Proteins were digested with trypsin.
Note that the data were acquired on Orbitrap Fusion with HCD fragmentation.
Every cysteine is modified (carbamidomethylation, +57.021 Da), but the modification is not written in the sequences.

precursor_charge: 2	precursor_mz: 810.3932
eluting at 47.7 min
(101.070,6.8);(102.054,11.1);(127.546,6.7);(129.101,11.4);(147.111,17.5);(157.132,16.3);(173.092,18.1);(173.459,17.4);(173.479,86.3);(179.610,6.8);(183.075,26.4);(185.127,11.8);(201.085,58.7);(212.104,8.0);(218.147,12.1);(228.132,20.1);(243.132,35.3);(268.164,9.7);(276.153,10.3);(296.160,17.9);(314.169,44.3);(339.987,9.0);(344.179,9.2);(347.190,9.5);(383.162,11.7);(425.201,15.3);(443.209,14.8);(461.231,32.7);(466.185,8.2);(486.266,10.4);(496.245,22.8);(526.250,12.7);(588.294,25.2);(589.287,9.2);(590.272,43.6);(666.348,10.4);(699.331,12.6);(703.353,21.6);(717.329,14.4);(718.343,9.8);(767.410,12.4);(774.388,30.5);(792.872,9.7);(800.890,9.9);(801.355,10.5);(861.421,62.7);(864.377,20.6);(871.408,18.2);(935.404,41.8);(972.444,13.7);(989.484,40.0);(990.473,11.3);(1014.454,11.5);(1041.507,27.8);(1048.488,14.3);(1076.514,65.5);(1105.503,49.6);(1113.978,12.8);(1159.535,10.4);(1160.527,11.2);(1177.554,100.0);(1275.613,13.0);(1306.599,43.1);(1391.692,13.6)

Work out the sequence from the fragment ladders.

The precursor at m/z 810.3932, charge 2+, has a neutral mass of 1618.772 Da.

y series, read from the C-terminus, beginning at water plus a proton (19.018):
y1 147.111: +128.093 = K
y2 276.153: +129.042 = E
y3 347.190: +71.037 = A
y4 461.231: +114.041 = N
y5 590.272: +129.041 = E
y6 703.353: +113.081 = L/I
y7 774.388: +71.035 = A
y8 861.421: +87.033 = S
y9 989.484: +128.063 = Q
y10 1076.514: +87.030 = S
y11 1177.554: +101.040 = T
y12 1306.599: +129.045 = E
The last y ion falls 313.18 short of MH+, which corresponds to a gap, not read here

Starting from a proton (1.007), the b series reads from the N-terminus:
b2 201.085: +200.078 = a gap that may be A + E (this step gives no order)
b3 314.169: +113.084 = L/I
b4 443.209: +129.040 = E
b 1159.535: +716.326 = a gap, not read here

Result: [gap 200.078]LETSQSALENAEK, incomplete where a mass is shown. L = Leu or Ile.

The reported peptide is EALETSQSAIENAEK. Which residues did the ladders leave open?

- EA: calculated 200.080, observed 200.078
Peptide mass: 1618.769 Da (calculated).

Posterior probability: 99%
Annotation: imm(Q) (101.070), a1 (102.054), y1-H2O (129.101), y1 (147.111), internal AL-CO (157.132), a2 (173.092), b2-H2O (183.075), internal AL (185.127), b2 (201.085), internal LE (243.132), y2 (276.153), b3-H2O (296.160), b3 (314.169), internal LET (344.179), y3 (347.190), b4-H2O (425.201), b4 (443.209), y4 (461.231), b5-H2O (526.250), y11(2+) (589.287), y5 (590.272), y6 (703.353), y7 (774.388), y8 (861.421), y9-NH3 (972.444), y9 (989.484), y10 (1076.514), b11 (1159.535), y11-NH3 (1160.527), y11 (1177.554), y12 (1306.599)
Probable co-eluting peptide: GAGTGGLGLAM(+15.99)EGPSEAK [z=2] - y2 (218.147), y6 (588.294), y7 (717.329), y9 (935.404), y10 (1048.488), y11 (1105.503), y13 (1275.613)